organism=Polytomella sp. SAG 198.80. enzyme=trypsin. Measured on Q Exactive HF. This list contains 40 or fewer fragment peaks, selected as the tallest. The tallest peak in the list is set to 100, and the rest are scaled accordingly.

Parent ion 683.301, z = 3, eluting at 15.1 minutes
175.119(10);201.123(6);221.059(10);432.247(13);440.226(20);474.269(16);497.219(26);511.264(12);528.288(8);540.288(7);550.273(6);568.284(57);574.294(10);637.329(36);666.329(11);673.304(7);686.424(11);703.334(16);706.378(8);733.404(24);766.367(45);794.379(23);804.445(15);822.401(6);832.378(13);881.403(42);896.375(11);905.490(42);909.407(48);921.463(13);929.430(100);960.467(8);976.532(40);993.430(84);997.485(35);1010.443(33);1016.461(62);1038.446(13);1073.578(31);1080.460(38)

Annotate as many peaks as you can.
m/z 175.119: y1
m/z 440.226: b4
m/z 474.269: y4
m/z 497.219: y8-NH3++
m/z 511.264: b5
m/z 540.288: a6
m/z 550.273: b6-H2O
m/z 568.284: b6
m/z 637.329: y5
m/z 766.367: y6
m/z 794.379: b8
m/z 881.403: y7
m/z 909.407: b9
m/z 993.430: y8-NH3
m/z 1010.443: y8
m/z 1038.446: b10

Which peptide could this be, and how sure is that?
- RAPDAGPEDEEDEYALDR | near certain

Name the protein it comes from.
Uncharacterized protein (PPAR00522_LOCUS1545, A0A7S0UQ57, Polytomella parva), residues 509 to 526; it is shared, with other genes numbering 1.

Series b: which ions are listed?
b4, b5, b6, b8, b9 and b10.

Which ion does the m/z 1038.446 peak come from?
The peak at m/z 1038.446 is assigned to b10, which represents the first 10 residues (RAPDAGPEDE), charge 1+.

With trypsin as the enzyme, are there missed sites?
Cleavage did not occur after R1; the total is 1.